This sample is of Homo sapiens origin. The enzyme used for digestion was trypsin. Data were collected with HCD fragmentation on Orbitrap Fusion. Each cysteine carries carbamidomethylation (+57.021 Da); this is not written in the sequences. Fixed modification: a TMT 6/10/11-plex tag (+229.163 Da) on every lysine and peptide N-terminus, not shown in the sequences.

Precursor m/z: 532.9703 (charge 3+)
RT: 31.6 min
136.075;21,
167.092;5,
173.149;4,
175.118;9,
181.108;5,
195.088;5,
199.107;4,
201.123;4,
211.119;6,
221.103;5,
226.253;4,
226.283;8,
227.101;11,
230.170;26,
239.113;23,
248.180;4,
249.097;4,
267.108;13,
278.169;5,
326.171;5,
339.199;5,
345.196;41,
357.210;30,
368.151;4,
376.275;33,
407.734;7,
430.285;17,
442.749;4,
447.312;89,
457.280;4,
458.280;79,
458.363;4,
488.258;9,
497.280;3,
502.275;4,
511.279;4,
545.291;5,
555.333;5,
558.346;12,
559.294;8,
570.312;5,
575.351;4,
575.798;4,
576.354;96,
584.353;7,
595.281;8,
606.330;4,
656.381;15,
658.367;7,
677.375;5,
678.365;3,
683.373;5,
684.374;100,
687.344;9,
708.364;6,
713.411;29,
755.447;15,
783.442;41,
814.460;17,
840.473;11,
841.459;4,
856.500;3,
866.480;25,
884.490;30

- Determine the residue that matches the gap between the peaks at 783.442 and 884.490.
  Taking the difference yields 101.048, in agreement with threonine (T), residue mass 101.048.

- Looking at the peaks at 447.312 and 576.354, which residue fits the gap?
  The residue mass of glutamate (E) is 129.043, which matches the gap of 129.042.

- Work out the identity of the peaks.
  199.107: int(PE-CO) | 201.123: int(VT) | 211.119: int(TH-CO) | 221.103: int(TH-H2O) | 227.101: int(PE) | 230.170: cleaved tag | 239.113: int(TH) | 249.097: int(HE-H2O) | 267.108: int(HE) | 326.171: int(PEV) | 345.196: b1 | 357.210: y4++ | 376.275: y1 | 407.734: y5++ | 430.285: a2 | 447.312: y2 | 458.280: b2 | 502.275: b7-H2O++ | 511.279: b7++ | 555.333: b3 | 558.346: y3-H2O | 570.312: y8++ | 575.798: b8++ | 576.354: y3 | 656.381: a4 | 684.374: b4 | 713.411: y4 | 755.447: a5 | 783.442: b5 | 814.460: y5 | 856.500: a6 | 866.480: b6-H2O | 884.490: b6

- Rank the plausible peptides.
  #1 DIPEVTHEAK (prob. 99%)

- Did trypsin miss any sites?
  No missed cleavages.

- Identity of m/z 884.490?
  What appears at m/z 884.490 is b6, namely the first 6 residues (DIPEVT), charge 1+.

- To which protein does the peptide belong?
  Autophagy-related protein 13 (ATG13, O75143), residues 57 to 66.